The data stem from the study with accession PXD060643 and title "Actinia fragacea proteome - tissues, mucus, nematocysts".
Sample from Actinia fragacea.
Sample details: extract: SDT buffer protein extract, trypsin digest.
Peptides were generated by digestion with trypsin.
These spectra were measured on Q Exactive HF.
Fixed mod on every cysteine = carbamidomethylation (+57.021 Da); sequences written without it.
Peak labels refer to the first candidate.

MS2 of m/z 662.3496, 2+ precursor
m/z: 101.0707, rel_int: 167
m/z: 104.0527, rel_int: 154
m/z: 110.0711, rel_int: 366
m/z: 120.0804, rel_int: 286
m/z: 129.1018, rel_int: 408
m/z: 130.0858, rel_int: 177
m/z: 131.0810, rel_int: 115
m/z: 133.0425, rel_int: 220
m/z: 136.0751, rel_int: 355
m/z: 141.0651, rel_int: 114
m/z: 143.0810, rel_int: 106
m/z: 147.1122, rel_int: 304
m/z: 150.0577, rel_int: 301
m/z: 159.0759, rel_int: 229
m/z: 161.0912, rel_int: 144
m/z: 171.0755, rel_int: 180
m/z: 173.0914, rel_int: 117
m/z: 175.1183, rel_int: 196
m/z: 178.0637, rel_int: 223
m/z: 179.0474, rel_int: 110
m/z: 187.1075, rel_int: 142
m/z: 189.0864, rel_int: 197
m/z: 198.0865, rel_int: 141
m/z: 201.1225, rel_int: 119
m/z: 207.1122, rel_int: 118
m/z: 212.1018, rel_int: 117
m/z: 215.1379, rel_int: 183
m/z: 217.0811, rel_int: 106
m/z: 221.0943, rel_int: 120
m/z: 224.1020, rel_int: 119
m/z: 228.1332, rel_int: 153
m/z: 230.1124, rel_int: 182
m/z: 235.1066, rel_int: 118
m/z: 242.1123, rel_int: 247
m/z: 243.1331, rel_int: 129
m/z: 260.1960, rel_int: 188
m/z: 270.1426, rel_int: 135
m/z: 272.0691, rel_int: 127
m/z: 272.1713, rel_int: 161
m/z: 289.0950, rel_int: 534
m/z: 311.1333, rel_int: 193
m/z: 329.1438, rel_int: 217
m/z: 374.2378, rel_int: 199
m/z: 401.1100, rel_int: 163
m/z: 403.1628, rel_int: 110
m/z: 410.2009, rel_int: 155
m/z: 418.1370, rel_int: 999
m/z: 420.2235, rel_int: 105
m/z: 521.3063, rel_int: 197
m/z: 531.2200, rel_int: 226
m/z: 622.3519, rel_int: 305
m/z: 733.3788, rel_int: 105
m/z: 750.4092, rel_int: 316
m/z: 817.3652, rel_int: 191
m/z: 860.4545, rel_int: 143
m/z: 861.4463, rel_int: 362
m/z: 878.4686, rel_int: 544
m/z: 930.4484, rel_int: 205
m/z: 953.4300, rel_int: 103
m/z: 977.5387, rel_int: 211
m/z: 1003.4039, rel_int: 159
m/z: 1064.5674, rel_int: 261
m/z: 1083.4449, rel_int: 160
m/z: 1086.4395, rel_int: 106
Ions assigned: imm(Q) (101.0707), imm(F) (120.0804), y1-H2O (129.1018), y1-NH3 (130.0858), a2 (131.0810), b2-H2O (141.0651), y1 (147.1122), b2 (159.0759), b3-H2O (242.1123), y2 (260.1960), b4-H2O (329.1438), y3 (374.2378), y4 (521.3063), y5 (622.3519), y6-NH3 (733.3788), y6 (750.4092), y7-H2O (860.4545), y7-NH3 (861.4463), y7 (878.4686), y8 (977.5387), y9 (1064.5674)
Matches: {"GTTSVQQTFNLK": "99%"}
Elemental formula: C57H94N16O20
Explained intensity: 38%
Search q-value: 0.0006
Source protein: Chymotrypsinogen B-like (LOC116305519, A0A6P8IZF8)